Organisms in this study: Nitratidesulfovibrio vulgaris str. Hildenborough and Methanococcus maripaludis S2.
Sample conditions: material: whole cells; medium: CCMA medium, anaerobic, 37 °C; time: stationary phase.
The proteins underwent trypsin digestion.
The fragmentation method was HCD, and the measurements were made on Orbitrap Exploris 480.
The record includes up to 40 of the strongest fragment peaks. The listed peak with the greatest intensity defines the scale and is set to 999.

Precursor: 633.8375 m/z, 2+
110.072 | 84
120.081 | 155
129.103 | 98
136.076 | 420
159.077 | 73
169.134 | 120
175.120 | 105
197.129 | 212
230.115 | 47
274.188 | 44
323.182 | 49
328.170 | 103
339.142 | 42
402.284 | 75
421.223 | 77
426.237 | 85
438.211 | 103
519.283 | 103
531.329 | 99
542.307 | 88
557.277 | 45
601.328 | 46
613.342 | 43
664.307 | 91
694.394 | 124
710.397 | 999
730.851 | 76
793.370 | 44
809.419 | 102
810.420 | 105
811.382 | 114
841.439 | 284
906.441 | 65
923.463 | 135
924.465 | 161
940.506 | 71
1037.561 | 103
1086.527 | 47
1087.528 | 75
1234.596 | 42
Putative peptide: TGAPVMPAPGNVR
Confidence: 99%
Calculated mass: 1265.6550 Da
Error: +4.3 ppm
Backbone bonds with an ion: 9 of 12
From protein: Peptidase, M16 family, putative (DVU_2379, Q729H2)
Position in protein: 291-303
Taxon: Nitratidesulfovibrio vulgaris
Assigned peaks:
y7: 710.397
y8: 841.439
int PV: 197.129
int PV-CO: 169.134
y1: 175.120
y10²⁺: 519.283
int PVM: 328.170
y10: 1037.561
y5: 542.307
b5: 426.237
y8²⁺: 421.223
b2: 159.077
y9: 940.506
b3: 230.115
b6: 557.277
y2: 274.188
y6: 613.342
Further peaks fit a co-eluting peptide: VGGHSPEFYNDYEKVR [z=3] - y3 402.284, b5 438.211, y4 531.329, b7 664.307, y5 694.394, y6 809.419, b8 811.382, y7 923.463, y8 1086.527